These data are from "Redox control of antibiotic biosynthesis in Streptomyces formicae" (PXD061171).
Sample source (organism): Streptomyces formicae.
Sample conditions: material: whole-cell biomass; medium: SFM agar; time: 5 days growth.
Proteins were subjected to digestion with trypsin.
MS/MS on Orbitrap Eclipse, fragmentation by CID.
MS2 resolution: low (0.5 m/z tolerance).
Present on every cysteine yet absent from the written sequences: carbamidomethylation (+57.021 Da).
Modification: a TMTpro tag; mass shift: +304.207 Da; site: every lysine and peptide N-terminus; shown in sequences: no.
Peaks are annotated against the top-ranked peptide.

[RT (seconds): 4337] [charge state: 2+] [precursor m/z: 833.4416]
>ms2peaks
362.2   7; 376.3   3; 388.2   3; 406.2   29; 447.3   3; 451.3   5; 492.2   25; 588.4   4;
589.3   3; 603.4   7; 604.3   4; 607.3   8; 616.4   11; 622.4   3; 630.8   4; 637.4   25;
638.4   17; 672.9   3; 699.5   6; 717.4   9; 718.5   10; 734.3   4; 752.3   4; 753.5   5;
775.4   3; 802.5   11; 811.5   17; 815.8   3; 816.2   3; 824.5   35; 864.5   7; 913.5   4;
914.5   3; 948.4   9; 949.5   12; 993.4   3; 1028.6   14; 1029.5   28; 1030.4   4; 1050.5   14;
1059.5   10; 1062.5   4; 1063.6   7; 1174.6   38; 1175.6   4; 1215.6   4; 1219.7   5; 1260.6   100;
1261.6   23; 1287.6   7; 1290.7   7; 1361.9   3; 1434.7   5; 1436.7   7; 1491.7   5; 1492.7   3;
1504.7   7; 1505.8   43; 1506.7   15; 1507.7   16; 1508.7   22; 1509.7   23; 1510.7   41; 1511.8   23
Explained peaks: y3-NH3+ 362.2; b1+ 406.2; y4+ 492.2; a3+ 588.4; y5+ 607.3; b3+ 616.4; y11++ 630.8; b5+ 802.5; precursor-H2O++ 824.5; y7+ 864.5; b6-NH3+ 913.5; y8+ 993.4; y9+ 1050.5; b7+ 1059.5; b8+ 1174.6; b8+ isotope 1175.6; y11+ 1260.6; y11+ isotope 1261.6; b9+ 1287.6; b10+ 1434.7; b11+ 1491.7; b11+ isotope 1492.7
Interpretation: TPLGEQEDIFGR
Match probability: 0.99
Modifications: only the fixed ones
Bond coverage: 9 of 11
Species: Streptomyces formicae
Precursor neutral mass: 1664.869 Da